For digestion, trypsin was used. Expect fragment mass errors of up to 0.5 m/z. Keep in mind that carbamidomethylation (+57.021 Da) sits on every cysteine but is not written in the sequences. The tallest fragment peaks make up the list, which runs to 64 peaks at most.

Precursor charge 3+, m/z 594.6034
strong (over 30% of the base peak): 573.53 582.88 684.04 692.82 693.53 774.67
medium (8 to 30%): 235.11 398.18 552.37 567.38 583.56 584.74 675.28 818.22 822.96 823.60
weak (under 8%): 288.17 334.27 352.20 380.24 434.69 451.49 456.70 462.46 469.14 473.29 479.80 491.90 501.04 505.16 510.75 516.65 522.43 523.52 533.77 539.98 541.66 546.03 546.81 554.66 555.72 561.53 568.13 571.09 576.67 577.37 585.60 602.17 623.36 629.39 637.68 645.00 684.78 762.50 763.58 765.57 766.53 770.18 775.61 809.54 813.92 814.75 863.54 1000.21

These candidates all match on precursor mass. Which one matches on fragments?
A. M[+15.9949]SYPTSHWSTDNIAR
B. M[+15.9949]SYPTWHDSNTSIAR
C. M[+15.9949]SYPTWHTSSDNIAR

C, which is M[+15.9949]SYPTWHTSSDNIAR.

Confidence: 99%
Ion assignments:
| m/z | ion |
|---|---|
| 692.82 | y12^2 |
| 684.04 | y12-H2O^2 |
| 774.67 | y13^2 |
| 398.18 | b3 |
| 818.22 | y14^2 |
| 235.11 | b2 |
| 675.28 | y6 |
| 473.29 | y4 |
| 863.54 | y8 |
| 762.50 | y7 |